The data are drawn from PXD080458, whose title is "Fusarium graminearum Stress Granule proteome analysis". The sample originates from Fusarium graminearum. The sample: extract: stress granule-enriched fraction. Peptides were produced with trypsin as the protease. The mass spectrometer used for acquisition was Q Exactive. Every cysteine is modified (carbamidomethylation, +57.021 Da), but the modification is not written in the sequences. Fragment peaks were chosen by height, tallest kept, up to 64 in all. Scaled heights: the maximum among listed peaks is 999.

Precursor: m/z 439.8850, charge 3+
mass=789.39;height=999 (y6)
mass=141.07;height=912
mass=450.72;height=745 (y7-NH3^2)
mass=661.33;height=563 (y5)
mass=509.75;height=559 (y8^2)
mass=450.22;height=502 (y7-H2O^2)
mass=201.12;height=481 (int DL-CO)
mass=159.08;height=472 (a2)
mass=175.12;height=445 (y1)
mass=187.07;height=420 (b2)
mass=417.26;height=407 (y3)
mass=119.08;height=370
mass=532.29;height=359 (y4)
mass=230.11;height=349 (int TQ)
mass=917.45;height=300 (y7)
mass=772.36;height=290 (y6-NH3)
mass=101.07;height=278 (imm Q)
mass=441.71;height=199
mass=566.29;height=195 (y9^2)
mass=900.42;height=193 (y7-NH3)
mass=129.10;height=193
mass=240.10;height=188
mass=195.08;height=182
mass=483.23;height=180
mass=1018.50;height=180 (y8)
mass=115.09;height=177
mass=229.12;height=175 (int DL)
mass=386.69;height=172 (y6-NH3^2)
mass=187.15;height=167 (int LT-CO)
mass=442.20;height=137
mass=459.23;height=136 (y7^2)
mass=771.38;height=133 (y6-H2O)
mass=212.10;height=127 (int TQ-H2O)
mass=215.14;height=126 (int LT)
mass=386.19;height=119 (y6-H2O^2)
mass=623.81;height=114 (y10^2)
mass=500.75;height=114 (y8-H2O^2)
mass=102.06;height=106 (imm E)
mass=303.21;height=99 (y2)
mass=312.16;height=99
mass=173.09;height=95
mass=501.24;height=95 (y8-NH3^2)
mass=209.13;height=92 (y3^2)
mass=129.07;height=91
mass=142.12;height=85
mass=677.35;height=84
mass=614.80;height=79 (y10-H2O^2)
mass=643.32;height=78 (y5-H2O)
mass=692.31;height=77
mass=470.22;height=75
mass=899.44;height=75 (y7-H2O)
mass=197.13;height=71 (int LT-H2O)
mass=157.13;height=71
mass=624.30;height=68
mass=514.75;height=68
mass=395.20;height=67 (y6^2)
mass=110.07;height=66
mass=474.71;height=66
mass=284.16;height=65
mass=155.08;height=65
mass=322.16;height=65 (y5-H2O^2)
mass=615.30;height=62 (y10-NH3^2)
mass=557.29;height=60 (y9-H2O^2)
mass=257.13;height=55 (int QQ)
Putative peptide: ADLTQQEDNKR
Confidence: 99%
Chemical formula: C52H88N18O22
Calculated mass: 1316.6321 Da
Precursor error: +0.8 ppm
Matched intensity: 74%
Backbone bonds with an ion: 10 of 10
Protein match: GTP-binding protein rab2 (FUG_LOCUS289761, A0A2H3GEX9)
Position in protein: 160-170